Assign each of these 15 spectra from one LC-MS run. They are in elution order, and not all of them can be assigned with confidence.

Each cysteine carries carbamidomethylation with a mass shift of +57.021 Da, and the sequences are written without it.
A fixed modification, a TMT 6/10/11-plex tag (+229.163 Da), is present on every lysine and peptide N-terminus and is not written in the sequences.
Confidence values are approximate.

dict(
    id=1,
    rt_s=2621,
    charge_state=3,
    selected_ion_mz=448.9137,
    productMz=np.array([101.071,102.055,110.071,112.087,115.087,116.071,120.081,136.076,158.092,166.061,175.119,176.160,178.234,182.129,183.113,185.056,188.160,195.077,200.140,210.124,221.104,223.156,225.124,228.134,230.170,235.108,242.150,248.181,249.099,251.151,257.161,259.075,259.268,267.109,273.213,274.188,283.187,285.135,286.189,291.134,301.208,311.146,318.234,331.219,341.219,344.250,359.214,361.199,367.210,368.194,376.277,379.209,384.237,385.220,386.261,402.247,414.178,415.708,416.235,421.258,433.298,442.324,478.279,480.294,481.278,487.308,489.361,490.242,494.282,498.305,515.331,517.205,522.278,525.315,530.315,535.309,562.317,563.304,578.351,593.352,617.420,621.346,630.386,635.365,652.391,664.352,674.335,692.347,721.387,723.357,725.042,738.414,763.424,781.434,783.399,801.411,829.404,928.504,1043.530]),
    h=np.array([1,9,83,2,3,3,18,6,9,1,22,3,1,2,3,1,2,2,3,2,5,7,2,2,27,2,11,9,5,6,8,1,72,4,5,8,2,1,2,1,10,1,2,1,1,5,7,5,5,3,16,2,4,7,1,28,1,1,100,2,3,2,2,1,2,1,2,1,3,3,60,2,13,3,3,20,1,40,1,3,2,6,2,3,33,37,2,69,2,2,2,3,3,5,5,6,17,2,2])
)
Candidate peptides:
  ADFEHLQVR at M+1 [99%]
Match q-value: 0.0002 | Protein's organism: Bacillus subtilis | Stretches of unproven order: none
Interpreted peaks:
ion	m/z
y1	175.119
y2	274.188
y3	402.247
y4	515.331
y5	652.391
y6	781.434
y7	928.504
y8	1043.530
b1	301.208
b2	416.235
b3	563.304
b4	692.347
b5	829.404
y1-NH3	158.092
y2-NH3	257.161
y3-H2O	384.237
y3-NH3	385.220
y4-NH3	498.305
y5-NH3	635.365
y6-H2O	763.424
b4-H2O	674.335
a1	273.213
a3	535.309
a4	664.352
a5	801.411
QV-CO internal	200.140
HL-CO internal	223.156
QV internal	228.134
LQ internal	242.150
EH-H2O internal	249.099
HL internal	251.151
EH internal	267.109
LQV internal	341.219
HLQ internal	379.209
FEH internal	414.178
HLQV internal	478.279
immonium Q	101.071
immonium E	102.055
immonium H	110.071
immonium R-NH3	112.087
immonium F	120.081
tag ion	230.170

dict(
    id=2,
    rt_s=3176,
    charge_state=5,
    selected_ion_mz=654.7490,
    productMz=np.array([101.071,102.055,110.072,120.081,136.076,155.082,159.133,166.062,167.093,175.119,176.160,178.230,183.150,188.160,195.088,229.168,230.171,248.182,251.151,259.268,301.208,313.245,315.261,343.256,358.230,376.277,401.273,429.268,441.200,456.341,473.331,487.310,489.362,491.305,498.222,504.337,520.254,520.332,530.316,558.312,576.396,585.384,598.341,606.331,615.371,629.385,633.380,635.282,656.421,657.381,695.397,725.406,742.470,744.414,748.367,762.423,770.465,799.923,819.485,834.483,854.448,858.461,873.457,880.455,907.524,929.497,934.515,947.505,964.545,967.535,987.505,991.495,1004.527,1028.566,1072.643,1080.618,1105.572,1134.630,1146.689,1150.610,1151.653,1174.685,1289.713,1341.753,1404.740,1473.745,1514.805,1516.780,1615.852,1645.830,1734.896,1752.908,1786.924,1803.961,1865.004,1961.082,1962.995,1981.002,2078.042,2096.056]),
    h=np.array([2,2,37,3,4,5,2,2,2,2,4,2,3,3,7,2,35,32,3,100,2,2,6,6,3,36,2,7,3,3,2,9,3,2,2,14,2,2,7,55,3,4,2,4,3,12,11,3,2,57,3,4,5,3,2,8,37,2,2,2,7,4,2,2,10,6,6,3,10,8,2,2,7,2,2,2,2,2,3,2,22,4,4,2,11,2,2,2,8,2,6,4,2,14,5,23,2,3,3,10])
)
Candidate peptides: unassigned

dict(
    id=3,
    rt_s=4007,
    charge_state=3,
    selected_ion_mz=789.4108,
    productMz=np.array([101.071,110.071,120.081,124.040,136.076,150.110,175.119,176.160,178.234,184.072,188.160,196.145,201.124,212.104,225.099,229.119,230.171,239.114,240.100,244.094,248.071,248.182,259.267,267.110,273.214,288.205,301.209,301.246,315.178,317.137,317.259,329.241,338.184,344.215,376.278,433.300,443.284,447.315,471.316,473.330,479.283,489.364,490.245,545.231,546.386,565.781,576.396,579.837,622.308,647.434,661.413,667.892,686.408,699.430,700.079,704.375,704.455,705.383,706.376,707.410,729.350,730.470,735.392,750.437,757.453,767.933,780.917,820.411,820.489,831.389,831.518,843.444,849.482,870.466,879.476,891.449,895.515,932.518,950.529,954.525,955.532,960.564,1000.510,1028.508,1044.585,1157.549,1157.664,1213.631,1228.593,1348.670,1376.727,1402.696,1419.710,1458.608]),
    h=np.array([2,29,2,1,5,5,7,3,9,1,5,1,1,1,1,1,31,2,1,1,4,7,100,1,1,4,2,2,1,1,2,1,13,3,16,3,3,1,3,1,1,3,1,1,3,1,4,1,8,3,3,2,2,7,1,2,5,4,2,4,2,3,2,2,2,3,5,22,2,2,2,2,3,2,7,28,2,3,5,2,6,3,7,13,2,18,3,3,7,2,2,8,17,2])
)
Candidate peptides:
  VNFDDAHEAIETM(ox)ASIK at M+1 [99%]
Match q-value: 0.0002 | Protein's organism: Bacillus subtilis | Stretches of unproven order: F3-D4, I10-E11, T12-M13
Interpreted peaks:
ion	m/z
y1	376.278
y2	489.364
y3	576.396
y4	647.434
y6	895.515
b1	329.241
b2	443.284
b4	705.383
b5	820.411
b6	891.449
b7	1028.508
b8	1157.549
b9	1228.593
y5-CH4SO	730.470
y6-CH4SO	831.518
y7-CH4SO	960.564
a1	301.246
a7	1000.510
immonium H	110.071
immonium F	120.081
tag ion	230.171

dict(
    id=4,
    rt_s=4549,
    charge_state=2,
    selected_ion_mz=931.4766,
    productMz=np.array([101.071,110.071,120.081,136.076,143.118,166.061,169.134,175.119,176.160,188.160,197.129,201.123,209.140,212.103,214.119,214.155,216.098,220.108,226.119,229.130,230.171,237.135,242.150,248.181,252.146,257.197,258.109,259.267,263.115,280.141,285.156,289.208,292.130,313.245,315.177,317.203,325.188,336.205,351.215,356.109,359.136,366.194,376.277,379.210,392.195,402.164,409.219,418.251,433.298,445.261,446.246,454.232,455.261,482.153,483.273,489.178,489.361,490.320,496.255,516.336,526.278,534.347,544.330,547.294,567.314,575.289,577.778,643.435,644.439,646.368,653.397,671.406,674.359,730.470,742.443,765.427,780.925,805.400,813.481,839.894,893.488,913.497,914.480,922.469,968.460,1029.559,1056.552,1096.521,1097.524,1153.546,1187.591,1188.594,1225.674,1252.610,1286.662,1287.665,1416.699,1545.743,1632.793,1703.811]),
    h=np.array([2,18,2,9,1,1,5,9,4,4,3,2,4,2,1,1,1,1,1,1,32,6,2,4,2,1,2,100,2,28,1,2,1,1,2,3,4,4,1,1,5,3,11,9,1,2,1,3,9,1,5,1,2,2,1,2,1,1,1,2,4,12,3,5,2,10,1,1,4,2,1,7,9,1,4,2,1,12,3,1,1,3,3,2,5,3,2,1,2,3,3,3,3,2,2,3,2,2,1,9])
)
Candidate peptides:
  SEEVMYQGVLSYAR at M+1 [99%]
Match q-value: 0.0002 | Protein's organism: Bacillus subtilis | Stretches of unproven order: Y12-A13
Interpreted peaks:
ion	m/z
y1	175.119
y3	409.219
y4	496.255
y7	765.427
y8	893.488
y9	1056.552
y10	1187.591
y11	1286.662
b1	317.203
b2	446.246
b3	575.289
b4	674.359
b5	805.400
b6	968.460
b7	1096.521
b8	1153.546
b9	1252.610
y2-NH3	229.130
y3-NH3	392.195
a1	289.208
a2	418.251
a3	547.294
p-NH3(2+)	922.469
QGV internal	285.156
immonium Q	101.071
immonium Y	136.076
tag ion	230.171
b7 13C	1097.524
y10 13C	1188.594
y11 13C	1287.665

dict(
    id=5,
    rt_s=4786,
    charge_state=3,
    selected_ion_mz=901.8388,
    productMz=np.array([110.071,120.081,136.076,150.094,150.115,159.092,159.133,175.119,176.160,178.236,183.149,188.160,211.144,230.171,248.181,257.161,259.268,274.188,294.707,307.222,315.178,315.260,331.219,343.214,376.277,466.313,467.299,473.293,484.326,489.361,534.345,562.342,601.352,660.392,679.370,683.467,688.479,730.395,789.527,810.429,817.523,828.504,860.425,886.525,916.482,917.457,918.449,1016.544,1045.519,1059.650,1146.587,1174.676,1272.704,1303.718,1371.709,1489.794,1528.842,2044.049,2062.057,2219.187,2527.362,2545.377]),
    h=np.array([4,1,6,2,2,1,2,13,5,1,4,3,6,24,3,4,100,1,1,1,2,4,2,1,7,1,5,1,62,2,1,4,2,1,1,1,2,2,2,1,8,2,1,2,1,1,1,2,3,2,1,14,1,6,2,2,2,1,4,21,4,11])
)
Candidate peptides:
  TKEIEN(deam)EWEQKDPLVR at M+1 [90%]
Protein's organism: Bacillus subtilis | Stretches of unproven order: I4-E5, E9-D12, P13-L14
Interpreted peaks:
ion	m/z
y1	175.119
y2	274.188
y4	484.326
y10	1528.842
b1	331.219
b2	688.479
b3	817.523
b5	1059.650
b6	1174.676
b7	1303.718
b8	1489.794
b12	2219.187
y2-NH3	257.161
y4-H2O	466.313
y4-NH3	467.299
a3	789.527
QKD internal	601.352
EQKD internal	730.395
immonium W	159.092
tag ion	230.171

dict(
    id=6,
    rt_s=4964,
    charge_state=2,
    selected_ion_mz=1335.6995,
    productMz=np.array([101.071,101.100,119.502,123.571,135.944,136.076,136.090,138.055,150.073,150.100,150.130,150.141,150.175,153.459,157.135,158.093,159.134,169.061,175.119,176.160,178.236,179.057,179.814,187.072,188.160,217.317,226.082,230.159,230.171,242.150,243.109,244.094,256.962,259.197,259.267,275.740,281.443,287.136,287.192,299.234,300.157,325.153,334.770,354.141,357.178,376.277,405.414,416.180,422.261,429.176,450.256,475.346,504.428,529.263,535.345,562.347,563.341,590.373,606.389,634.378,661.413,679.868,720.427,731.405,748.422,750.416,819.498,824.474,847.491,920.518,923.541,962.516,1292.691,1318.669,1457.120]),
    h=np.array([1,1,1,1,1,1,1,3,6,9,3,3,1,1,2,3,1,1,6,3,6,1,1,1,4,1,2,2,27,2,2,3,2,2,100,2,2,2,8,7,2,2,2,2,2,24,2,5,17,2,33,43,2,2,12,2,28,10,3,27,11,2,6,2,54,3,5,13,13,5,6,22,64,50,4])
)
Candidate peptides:
  GYLANVN(deam)GQQDIQDVYADVK at M+1 [90%]
Protein's organism: Bacillus subtilis | Stretches of unproven order: G8-D14
Interpreted peaks:
ion	m/z
y1	376.277
y2	475.346
y3	590.373
y4	661.413
y5	824.474
y6	923.541
b1	287.192
b2	450.256
b3	563.341
b4	634.378
b5	748.422
b6	847.491
b7	962.516
a1	259.197
a2	422.261
a3	535.345
a5	720.427
a6	819.498
AD internal	187.072
IQ internal	242.150
QD internal	244.094
QDI internal	357.178
N(deam)GQQ internal	429.176
immonium Q	101.071
immonium Y	136.076
tag ion	230.171

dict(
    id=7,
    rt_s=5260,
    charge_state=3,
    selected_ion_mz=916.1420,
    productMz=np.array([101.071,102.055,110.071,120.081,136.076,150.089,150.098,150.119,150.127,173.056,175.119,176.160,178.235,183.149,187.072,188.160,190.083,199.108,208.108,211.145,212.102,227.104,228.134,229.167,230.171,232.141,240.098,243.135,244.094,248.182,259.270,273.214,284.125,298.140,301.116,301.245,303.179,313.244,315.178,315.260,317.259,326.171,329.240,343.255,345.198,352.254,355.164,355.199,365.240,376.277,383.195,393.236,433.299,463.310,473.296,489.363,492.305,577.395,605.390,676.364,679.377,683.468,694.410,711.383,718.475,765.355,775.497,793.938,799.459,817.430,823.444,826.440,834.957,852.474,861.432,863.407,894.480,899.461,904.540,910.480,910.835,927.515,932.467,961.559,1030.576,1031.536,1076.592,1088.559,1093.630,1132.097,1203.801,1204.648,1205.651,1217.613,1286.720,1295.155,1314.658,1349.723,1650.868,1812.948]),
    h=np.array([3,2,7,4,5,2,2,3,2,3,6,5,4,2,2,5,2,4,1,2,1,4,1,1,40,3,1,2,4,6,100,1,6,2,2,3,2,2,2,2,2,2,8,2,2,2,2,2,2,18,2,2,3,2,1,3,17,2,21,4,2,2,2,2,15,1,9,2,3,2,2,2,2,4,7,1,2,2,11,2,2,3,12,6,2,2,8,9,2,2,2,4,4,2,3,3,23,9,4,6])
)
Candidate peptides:
  VYILGEGN(deam)QVQPEGVAGELCVAGR at M+1 [90%]
Stretches of unproven order: V10-Q11, P12-E13, G17-V21
Interpreted peaks:
ion	m/z
y1	175.119
y2	232.141
y3	303.179
y8	861.432
y9	932.467
y10	1031.536
y11	1088.559
y13	1314.658
b1	329.240
b2	492.305
b3	605.390
b4	718.475
b5	775.497
b6	904.540
b7	961.559
b8	1076.592
b9	1204.648
a1	301.245
a3	577.395
GVA internal	228.134
GEG internal	244.094
PEG internal	284.125
GN(deam)Q internal	301.116
QPE internal	355.164
PEGV internal	383.195
immonium Q	101.071
immonium E	102.055
immonium Y	136.076
tag ion	230.171
b9 13C	1205.651

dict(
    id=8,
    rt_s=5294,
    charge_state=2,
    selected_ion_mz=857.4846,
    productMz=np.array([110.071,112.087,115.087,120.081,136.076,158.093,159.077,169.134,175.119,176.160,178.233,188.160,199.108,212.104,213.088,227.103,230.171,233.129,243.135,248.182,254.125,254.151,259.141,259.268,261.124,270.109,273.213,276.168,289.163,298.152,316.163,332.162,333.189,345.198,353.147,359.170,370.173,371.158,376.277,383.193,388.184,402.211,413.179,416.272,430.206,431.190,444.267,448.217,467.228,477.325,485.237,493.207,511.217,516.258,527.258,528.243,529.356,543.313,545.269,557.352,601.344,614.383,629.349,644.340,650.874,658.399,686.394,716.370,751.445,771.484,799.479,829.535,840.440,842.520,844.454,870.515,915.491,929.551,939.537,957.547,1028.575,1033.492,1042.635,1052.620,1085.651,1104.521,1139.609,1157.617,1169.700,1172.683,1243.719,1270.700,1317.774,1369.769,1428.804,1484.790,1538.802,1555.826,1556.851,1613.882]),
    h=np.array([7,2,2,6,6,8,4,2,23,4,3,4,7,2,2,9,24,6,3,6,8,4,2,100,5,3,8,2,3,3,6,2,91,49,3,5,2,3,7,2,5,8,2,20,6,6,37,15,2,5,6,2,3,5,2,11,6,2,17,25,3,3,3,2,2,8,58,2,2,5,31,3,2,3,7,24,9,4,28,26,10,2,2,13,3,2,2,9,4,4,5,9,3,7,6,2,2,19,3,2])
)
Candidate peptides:
  DVIELASIVPN(deam)GTR [99%]
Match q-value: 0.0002 | Protein's organism: Bacillus subtilis | Stretches of unproven order: none
Interpreted peaks:
ion	m/z
y1	175.119
y2	276.168
y3	333.189
y4	448.217
y5	545.269
y6	644.340
y8	844.454
y9	915.491
y10	1028.575
y11	1157.617
y12	1270.700
y13	1369.769
b1	345.198
b2	444.267
b3	557.352
b4	686.394
b5	799.479
b6	870.515
b7	957.547
b9	1169.700
y1-NH3	158.093
y2-NH3	259.141
y3-NH3	316.163
y4-H2O	430.206
y4-NH3	431.190
y5-H2O	527.258
y5-NH3	528.243
y11-H2O	1139.609
b7-H2O	939.537
b8-H2O	1052.620
a2	416.272
a3	529.356
a4	658.399
a5	771.484
a6	842.520
a7	929.551
AS internal	159.077
PN(deam) internal	213.088
IE internal	243.135
PN(deam)G internal	270.109
PN(deam)GT internal	371.158
immonium R-NH3	112.087
tag ion	230.171

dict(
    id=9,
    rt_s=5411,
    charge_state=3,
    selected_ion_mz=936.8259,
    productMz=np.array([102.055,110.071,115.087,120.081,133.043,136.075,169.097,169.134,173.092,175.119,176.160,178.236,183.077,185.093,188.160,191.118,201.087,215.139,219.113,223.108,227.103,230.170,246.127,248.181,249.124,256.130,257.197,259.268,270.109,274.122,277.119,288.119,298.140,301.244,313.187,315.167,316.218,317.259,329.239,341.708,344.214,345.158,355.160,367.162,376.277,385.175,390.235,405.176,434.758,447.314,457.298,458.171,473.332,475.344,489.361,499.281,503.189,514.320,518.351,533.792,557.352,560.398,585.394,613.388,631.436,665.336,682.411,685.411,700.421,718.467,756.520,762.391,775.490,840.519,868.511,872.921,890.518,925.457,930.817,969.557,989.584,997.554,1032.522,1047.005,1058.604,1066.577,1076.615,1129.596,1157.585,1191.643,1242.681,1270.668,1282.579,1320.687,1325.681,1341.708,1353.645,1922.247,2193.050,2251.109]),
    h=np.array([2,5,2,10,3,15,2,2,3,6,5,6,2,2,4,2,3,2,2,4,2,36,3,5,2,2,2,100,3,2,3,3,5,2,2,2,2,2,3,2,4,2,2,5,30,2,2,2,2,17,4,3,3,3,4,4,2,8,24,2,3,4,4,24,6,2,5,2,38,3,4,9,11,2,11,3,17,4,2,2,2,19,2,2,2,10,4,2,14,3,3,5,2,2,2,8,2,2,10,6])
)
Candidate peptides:
  NLGVSPAECLAFEDSVN(deam)GSIAAK [99%]
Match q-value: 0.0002 | Protein's organism: Bacillus subtilis | Stretches of unproven order: P6-A7
Interpreted peaks:
ion	m/z
y1	376.277
y2	447.314
y3	518.351
y4	631.436
y4(2+)	316.218
y5	718.467
y6	775.490
y7	890.518
y8	989.584
y9	1076.615
y10	1191.643
y11	1320.687
b1	344.214
b2	457.298
b3	514.320
b4	613.388
b5	700.421
b7	868.511
b8	997.554
b9	1157.585
b10	1270.668
b11	1341.708
y9-H2O	1058.604
b5-H2O	682.411
a4	585.394
a7	840.519
a8	969.557
a9	1129.596
a10	1242.681
p-H2O(3+)	930.817
PA internal	169.097
AE-CO internal	173.092
AE-H2O internal	183.077
SP internal	185.093
AF-CO internal	191.118
AE internal	201.087
AF internal	219.113
CL-CO internal	246.127
FE-CO internal	249.124
SPA internal	256.130
CL internal	274.122
FE internal	277.119
PAE internal	298.140
CLA internal	345.158
SPAE internal	385.175
PAEC internal	458.171
immonium E	102.055
immonium F	120.081
immonium C(cam)	133.043
tag ion	230.170

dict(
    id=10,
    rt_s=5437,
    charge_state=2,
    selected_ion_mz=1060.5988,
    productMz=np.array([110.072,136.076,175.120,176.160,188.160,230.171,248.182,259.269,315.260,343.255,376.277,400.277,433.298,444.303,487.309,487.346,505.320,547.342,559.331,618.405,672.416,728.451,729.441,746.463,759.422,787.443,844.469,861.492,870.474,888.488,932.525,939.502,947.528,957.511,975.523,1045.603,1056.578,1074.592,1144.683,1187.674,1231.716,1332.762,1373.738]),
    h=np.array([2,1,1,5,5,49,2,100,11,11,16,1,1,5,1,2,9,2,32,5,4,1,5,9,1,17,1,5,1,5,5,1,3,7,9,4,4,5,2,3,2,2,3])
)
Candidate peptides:
  ITDIDTSVLADQLEK at M+1 [99%]
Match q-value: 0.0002 | Protein's organism: Bacillus subtilis | Stretches of unproven order: none
Interpreted peaks:
ion	m/z
y1	376.277
y2	505.320
y3	618.405
y4	746.463
y5	861.492
y6	932.525
y7	1045.603
y8	1144.683
y9	1231.716
y10	1332.762
b1	343.255
b2	444.303
b3	559.331
b4	672.416
b5	787.443
b6	888.488
b7	975.523
b8	1074.592
b9	1187.674
b11	1373.738
y2-H2O	487.309
y4-H2O	728.451
y4-NH3	729.441
y5-NH3	844.469
b6-H2O	870.474
b7-H2O	957.511
b8-H2O	1056.578
a1	315.260
a7	947.528
tag ion	230.171

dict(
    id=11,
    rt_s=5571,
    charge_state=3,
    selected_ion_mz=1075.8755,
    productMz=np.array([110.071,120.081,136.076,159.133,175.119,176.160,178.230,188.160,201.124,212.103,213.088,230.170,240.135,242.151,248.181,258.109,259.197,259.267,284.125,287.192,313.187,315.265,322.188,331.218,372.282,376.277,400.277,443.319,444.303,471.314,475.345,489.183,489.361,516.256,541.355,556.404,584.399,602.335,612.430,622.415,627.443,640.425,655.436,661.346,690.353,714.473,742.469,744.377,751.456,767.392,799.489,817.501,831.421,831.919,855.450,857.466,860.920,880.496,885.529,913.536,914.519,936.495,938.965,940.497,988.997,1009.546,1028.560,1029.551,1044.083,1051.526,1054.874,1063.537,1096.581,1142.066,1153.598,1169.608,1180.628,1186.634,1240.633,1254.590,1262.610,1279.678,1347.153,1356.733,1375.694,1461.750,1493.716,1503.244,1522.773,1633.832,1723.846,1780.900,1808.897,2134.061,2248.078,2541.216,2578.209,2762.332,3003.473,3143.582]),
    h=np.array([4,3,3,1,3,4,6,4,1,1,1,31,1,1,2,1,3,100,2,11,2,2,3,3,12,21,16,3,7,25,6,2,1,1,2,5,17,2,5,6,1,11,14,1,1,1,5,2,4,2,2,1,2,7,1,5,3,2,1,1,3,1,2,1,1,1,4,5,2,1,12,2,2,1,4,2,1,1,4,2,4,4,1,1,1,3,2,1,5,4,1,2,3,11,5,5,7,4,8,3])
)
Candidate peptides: unknown

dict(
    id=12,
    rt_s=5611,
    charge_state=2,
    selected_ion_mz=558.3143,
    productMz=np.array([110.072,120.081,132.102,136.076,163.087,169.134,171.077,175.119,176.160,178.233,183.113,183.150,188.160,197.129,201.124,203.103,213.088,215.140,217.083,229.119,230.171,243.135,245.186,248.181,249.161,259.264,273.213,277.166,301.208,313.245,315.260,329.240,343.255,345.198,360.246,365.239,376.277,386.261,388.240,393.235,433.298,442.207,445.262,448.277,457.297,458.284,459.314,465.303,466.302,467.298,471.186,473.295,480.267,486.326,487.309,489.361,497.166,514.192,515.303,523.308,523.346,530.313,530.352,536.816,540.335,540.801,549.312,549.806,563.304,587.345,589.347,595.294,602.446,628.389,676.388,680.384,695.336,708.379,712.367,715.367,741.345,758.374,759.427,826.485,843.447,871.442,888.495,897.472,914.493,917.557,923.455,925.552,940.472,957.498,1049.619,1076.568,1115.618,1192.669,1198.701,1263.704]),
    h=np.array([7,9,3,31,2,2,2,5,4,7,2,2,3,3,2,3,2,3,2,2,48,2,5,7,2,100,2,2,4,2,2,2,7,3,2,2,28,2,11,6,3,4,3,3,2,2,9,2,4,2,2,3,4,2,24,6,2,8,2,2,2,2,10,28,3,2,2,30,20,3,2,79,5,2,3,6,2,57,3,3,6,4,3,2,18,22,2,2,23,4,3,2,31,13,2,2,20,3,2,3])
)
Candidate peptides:
  YSN(deam)LYLL [99%]
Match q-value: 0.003 | Protein's organism: Bacillus subtilis | Stretches of unproven order: none
Interpreted peaks:
ion	m/z
y1	132.102
y2	245.186
b1	393.235
b2	480.267
b3	595.294
b4	708.379
b5	871.442
a1	365.239
a4	680.384
a5	843.447
p-H2O(2+)	549.312
p-NH3(2+)	549.806
p	1115.618
immonium Y	136.076
tag ion	230.171

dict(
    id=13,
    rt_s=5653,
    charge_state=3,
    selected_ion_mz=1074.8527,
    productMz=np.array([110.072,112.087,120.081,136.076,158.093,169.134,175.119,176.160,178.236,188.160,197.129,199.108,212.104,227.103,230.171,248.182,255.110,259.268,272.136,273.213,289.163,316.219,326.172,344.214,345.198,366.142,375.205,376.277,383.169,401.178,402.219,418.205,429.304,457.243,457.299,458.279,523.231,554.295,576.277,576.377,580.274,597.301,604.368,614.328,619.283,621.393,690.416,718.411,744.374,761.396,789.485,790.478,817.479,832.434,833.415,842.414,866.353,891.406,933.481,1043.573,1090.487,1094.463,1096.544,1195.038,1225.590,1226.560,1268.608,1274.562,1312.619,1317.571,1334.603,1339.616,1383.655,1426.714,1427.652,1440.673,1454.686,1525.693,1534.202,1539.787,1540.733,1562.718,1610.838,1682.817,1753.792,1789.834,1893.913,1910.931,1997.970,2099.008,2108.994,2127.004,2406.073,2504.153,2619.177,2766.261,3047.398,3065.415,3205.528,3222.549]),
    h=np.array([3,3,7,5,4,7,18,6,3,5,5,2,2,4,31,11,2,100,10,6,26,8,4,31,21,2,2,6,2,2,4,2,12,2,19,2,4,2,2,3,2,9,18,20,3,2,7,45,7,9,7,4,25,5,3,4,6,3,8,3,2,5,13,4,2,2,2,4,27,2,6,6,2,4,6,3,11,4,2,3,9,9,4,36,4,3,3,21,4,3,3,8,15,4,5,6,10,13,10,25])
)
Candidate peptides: none found

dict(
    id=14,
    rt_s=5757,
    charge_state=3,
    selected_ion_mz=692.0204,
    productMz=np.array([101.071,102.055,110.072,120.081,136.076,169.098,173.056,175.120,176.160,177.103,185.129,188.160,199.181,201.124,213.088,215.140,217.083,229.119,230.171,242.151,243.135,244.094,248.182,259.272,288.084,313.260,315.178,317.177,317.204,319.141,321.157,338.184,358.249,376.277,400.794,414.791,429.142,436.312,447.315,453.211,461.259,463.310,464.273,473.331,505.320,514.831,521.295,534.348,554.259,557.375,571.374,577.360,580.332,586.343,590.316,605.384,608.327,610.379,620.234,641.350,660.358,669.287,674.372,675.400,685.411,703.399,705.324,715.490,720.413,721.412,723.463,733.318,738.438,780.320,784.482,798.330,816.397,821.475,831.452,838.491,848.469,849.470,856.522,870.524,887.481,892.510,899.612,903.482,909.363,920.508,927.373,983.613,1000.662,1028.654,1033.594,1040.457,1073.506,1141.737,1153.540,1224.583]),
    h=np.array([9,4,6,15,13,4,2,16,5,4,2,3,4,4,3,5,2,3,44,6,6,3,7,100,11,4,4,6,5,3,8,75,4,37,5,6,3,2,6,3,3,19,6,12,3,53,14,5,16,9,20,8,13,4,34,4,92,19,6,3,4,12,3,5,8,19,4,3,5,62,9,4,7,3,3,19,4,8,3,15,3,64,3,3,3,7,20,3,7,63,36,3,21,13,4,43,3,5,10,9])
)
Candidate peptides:
  SFGSLQAILEEDTDYR at M+1 [99%]
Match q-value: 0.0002 | Protein's organism: Bacillus subtilis | Stretches of unproven order: none
Interpreted peaks:
ion	m/z
y1	175.120
y2	338.184
y3	453.211
y4	554.259
y5	669.287
y6	798.330
y7	927.373
y8	1040.457
y9	1153.540
y10	1224.583
b1	317.204
b2	464.273
b3	521.295
b4	608.327
b5	721.412
b6	849.470
b7	920.508
b8	1033.594
y2-NH3	321.157
y6-H2O	780.320
y7-H2O	909.363
b4-H2O	590.316
b5-H2O	703.399
b7-NH3	903.482
a4	580.332
a6	821.475
a7	892.510
AI internal	185.129
SL internal	201.124
LE-CO internal	215.140
DT internal	217.083
LQ internal	242.151
LE internal	243.135
immonium Q	101.071
immonium E	102.055
immonium F	120.081
immonium Y	136.076
tag ion	230.171

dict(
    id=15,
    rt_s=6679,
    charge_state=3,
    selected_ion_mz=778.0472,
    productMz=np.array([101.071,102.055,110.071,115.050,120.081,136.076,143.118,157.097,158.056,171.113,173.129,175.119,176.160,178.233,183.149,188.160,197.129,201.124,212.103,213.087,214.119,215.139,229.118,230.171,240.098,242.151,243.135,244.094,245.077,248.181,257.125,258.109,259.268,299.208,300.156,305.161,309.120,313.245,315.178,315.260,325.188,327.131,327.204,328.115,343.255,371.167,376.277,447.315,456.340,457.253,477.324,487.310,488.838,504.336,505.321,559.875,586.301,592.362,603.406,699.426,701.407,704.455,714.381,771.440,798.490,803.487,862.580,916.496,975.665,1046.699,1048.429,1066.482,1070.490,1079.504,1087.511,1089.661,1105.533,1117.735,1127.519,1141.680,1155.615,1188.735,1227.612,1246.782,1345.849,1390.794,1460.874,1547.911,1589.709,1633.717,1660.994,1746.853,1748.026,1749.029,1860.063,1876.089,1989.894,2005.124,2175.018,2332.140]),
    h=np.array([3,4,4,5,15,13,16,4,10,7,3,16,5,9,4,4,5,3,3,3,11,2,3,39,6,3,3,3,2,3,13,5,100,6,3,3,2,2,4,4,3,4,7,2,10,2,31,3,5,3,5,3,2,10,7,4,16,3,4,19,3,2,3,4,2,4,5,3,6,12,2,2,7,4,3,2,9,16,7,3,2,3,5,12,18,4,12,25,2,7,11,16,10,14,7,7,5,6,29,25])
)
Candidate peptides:
  LIQDVYEDFGLSDYTFR with a sodium ion in place of a proton (+21.982 Da) (unlocalised) [40%]
  another sequence or form [60%]
Interpreted peaks:
ion	m/z
y1	175.119
y4	586.301
y9	1105.533
y13	1633.717
y16	1989.894
b1	343.255
b2	456.340
b4	699.426
b5	798.490
b8	1227.612
b13	1746.853
y2-NH3	305.161
a1	315.260
p	2332.140
immonium Q	101.071
immonium E	102.055
immonium F	120.081
immonium Y	136.076
tag ion	230.171

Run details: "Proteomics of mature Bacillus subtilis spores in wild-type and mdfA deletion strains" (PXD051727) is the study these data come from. Species: Bacillus subtilis PY79. Conditions of this sample: strain: PY79; material: mature spores; extract: high pH reversed-phase peptide fraction; fraction: 3. Digestion protease: trypsin. The instrument was Orbitrap Fusion.